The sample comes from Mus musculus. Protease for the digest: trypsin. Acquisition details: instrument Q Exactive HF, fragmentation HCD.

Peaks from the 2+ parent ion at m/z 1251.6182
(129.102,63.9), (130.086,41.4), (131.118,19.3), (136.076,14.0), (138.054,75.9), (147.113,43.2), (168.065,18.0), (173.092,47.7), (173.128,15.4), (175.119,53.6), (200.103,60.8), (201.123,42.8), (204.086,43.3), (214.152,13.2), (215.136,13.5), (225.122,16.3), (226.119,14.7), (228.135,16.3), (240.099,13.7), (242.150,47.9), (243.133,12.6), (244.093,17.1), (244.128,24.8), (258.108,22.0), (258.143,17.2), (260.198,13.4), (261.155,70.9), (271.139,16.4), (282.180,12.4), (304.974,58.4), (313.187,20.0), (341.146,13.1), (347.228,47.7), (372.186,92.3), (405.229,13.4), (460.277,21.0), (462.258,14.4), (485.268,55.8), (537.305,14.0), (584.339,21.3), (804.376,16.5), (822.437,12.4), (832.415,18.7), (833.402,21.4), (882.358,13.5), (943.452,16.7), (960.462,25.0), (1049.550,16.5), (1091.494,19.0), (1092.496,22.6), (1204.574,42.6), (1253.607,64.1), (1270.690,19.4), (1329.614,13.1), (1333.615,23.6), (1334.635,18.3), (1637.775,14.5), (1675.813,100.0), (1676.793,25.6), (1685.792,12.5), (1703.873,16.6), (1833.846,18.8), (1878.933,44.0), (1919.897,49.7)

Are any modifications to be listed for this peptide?
Nope.

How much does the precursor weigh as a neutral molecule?
2501.222 Da, where the mass equals 2 times (m/z − 1.00728).

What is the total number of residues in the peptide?
The peptide is 22 residues long.

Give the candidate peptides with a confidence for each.
TAAQIVSEQQLELMQDQEALEK
Confidence: 99%
Not ruled out: none in contention

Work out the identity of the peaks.
129.102	y1-18
130.086	y1-17
147.113	y1
173.092	b2
226.119	b3-18
244.128	b3
258.143	y2-18
271.139	int AAQ
313.187	int AQI
372.186	b4
460.277	y4
485.268	b5
584.339	b6
832.415	y7
943.452	y8-17
960.462	y8
1091.494	y9
1092.496	y9 iso1
1204.574	y10
1333.615	y11
1685.792	y14-17

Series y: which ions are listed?
y1, y4, y7, y8, y9, y10 and y11.

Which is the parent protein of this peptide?
Glutamyl-tRNA(Gln) amidotransferase subunit B, mitochondrial (Gatb, Q99JT1), residues 482 to 503.

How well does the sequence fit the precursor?
Referenced to the computed m/z of 1251.6232, the error is -4.0 ppm.